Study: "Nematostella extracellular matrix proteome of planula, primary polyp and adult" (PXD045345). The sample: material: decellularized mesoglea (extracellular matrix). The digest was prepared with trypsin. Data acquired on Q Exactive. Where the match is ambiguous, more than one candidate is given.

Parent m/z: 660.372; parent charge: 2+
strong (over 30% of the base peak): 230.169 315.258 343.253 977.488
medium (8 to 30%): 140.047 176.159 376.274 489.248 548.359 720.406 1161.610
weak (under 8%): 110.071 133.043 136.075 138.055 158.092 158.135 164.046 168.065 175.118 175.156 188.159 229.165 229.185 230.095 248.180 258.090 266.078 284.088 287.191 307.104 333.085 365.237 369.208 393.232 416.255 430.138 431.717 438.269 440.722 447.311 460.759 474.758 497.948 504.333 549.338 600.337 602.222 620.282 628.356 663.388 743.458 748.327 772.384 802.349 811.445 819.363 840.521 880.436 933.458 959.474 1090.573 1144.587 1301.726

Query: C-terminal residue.
That is lysine (K).

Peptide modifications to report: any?
Yes, the peptide bears a TMT 6/10/11-plex tag on the N-terminus, carbamidomethylation on C3 and a TMT 6/10/11-plex tag on K8.

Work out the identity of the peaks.
376.27 = y1 +K(+229.16); 447.31 = y2 +A; 548.36 = y3 +T; 663.39 = y4 +D; 720.41 = y5 +G; 880.44 = y6 +C(+57.02); 440.72 = y6^2; 977.49 = y7 +P; 489.25 = y7^2; 343.25 = b1 +(+229.16)-I; 600.34 = b3 +PC(+57.02); 772.38 = b5 +GD; 431.72 = y6-18^2; 959.47 = y7-18; 315.26 = a1; 230.10 = internal-PC(+57.02)-28; 258.09 = internal-PC(+57.02); 333.09 = internal-C(+57.02)GD; 430.14 = internal-PC(+57.02)GD; 602.22 = internal-PC(+57.02)GDTA; 133.04 = immonium C(cam); 230.17 = cleaved tag

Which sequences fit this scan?
(+229.16)-IPC(+57.02)GDTAK(+229.16)
Assignment confidence: 0.99

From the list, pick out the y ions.
y1, y2, y3, y4, y5, y6 and y7.

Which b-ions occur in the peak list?
b1, b3 and b5.

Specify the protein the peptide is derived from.
Uncharacterized protein (NEMVEDRAFT_v1g207295, A7S5X4), residues 724 to 731.